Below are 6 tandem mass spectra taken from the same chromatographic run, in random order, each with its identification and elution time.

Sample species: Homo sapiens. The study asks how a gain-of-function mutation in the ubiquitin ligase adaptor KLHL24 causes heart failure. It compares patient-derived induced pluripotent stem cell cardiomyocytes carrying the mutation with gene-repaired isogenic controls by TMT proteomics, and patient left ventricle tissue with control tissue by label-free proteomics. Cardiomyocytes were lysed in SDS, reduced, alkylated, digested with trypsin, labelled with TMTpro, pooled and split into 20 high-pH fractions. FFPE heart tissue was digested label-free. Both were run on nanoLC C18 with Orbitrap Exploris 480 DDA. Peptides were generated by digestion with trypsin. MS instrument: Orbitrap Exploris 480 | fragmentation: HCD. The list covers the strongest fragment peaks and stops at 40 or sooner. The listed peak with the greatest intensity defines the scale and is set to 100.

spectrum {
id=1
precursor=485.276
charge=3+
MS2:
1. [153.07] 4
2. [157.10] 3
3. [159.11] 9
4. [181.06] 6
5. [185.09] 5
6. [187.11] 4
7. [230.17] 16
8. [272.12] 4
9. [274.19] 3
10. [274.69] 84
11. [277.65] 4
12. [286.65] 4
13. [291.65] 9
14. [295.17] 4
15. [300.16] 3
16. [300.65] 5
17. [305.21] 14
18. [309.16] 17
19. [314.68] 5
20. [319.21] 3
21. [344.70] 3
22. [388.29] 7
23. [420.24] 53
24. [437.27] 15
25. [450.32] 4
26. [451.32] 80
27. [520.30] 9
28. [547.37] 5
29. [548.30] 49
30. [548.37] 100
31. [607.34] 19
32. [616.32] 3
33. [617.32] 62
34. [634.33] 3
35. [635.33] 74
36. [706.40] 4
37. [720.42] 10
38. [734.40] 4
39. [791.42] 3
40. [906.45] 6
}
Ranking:
1) [TMTpro]-DQSVGDPK[TMTpro] | 99%
Labelled peaks: {"int. VG": 157.10, "int. SV-CO": 159.11, "int. SV": 187.11, "int. VGD": 272.12, "y2²⁺": 274.69, "whole tag": 305.21, "b1": 420.24, "y1": 451.32, "a2": 520.30, "b2": 548.30, "y2": 548.37, "a3": 607.34, "b3-H2O": 617.32, "b3": 635.33, "a4": 706.40, "y4": 720.42, "b4": 734.40, "b5": 791.42, "b6": 906.45}
RT: 58.7 min

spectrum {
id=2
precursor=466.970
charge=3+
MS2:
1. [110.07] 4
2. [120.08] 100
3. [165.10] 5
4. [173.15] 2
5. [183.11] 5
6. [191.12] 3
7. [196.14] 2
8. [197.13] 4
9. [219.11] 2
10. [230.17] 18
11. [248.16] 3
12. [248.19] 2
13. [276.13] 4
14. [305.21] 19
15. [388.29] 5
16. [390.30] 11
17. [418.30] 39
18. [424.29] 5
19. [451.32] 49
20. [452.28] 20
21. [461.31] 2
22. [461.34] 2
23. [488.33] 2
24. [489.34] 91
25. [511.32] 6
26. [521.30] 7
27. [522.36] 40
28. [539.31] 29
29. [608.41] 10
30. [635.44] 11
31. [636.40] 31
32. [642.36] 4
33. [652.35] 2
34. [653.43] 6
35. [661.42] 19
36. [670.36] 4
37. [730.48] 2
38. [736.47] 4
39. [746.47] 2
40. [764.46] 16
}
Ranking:
1) [TMTpro]-IAFQLAK[TMTpro] | 99%
Labelled peaks: {"immonium F": 120.08, "int. AF-CO": 191.12, "int. AF": 219.11, "int. FQ": 276.13, "whole tag": 305.21, "a1": 390.30, "b1": 418.30, "y1": 451.32, "a2": 461.34, "b2": 489.34, "y2": 522.36, "a3": 608.41, "y3": 635.44, "b3": 636.40, "a4": 736.47, "y4-NH3": 746.47, "b4": 764.46}
RT: 103.9 min

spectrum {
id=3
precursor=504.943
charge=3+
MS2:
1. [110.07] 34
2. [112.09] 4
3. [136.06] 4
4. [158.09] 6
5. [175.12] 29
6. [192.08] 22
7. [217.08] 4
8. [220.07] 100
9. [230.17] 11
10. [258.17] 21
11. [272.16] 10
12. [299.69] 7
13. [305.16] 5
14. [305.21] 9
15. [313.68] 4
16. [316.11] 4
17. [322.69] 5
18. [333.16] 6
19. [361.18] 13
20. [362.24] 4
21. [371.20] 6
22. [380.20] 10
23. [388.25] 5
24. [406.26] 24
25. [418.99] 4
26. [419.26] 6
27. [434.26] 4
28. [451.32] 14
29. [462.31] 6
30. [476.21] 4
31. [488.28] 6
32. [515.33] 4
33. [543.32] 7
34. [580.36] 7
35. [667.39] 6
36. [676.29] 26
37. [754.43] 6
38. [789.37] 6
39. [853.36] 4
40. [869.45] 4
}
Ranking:
1) [TMTpro]-THTDSSEK[TMTpro] | 99%
Labelled peaks: {"immonium H": 110.07, "b2²⁺": 272.16, "whole tag": 305.21, "b3-H2O²⁺": 313.68, "b3²⁺": 322.69, "b4-H2O²⁺": 371.20, "b4²⁺": 380.20, "b1": 406.26, "y1": 451.32, "a2": 515.33, "b2": 543.32, "y2": 580.36, "y3": 667.39, "y4": 754.43, "y5": 869.45}
RT: 39.5 min

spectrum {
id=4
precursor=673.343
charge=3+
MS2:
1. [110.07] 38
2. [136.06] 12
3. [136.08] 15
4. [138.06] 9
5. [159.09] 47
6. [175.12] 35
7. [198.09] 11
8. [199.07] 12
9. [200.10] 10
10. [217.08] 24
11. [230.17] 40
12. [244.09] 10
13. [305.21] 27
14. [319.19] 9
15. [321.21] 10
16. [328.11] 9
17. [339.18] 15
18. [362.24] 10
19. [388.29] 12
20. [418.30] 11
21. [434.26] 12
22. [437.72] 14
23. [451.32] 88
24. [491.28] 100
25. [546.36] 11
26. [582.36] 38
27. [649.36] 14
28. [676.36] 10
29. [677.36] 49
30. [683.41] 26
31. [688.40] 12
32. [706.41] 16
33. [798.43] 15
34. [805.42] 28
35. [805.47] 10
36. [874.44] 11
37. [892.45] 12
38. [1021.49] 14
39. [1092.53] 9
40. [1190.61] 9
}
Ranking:
1) [TMTpro]-GEWQSEAQDTMK[TMTpro] | 99%
Labelled peaks: {"immonium W": 159.09, "int. SE-H2O": 199.07, "int. AQ": 200.10, "int. SE": 217.08, "int. QD": 244.09, "whole tag": 305.21, "b1": 362.24, "y1": 451.32, "b2": 491.28, "y2": 582.36, "a3": 649.36, "b3": 677.36, "y3": 683.41, "y4": 798.43, "b4": 805.42, "b5-H2O": 874.44, "b5": 892.45, "b6": 1021.49, "b7": 1092.53}
RT: 80.8 min

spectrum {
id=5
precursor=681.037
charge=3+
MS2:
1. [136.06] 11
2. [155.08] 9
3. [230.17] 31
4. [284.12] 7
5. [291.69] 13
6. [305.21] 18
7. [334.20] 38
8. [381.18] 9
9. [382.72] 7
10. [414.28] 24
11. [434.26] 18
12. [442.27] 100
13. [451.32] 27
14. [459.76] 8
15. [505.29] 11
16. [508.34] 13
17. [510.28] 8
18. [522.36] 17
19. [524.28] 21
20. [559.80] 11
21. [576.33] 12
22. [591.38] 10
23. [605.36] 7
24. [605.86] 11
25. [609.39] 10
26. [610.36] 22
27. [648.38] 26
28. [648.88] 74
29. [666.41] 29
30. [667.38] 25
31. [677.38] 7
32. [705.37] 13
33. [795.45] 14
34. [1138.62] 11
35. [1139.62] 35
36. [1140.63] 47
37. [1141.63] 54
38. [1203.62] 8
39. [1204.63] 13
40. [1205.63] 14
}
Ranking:
1) [TMTpro]-HPAGPPGEAQEGSAK[TMTpro] | 99%
Labelled peaks: {"int. GP": 155.08, "int. PGE": 284.12, "whole tag": 305.21, "b4²⁺": 334.20, "int. PPGE": 381.18, "b5²⁺": 382.72, "a1": 414.28, "b1": 442.27, "y1": 451.32, "b7²⁺": 459.76, "y2": 522.36, "b8²⁺": 524.28, "b9²⁺": 559.80, "y3-H2O": 591.38, "y3": 609.39, "b3": 610.36, "y4": 666.41, "b4": 667.38, "y5": 795.45}
RT: 53.4 min

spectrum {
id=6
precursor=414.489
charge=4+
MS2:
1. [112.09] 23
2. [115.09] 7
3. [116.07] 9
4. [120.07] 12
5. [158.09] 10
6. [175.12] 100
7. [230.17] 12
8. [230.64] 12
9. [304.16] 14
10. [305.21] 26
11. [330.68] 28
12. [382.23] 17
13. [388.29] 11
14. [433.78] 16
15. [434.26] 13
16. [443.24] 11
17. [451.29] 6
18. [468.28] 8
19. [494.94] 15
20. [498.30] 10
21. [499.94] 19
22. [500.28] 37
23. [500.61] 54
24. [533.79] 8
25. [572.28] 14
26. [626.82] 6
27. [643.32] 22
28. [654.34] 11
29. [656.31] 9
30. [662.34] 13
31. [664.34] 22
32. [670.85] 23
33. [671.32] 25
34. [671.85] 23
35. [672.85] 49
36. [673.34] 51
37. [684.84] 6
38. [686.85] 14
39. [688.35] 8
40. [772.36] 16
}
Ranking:
1) [TMTpro]-EK[TMTpro]EAERER | 99%
Labelled peaks: {"immonium R-NH3": 112.09, "y1-NH3": 158.09, "y1": 175.12, "y3²⁺": 230.64, "y2": 304.16, "whole tag": 305.21, "y5²⁺": 330.68, "b2²⁺": 433.78, "b1": 434.26, "y3-NH3": 443.24, "b3²⁺": 498.30, "y4-NH3": 572.28, "y5-NH3": 643.32, "y6-NH3": 772.36}
RT: 38.6 min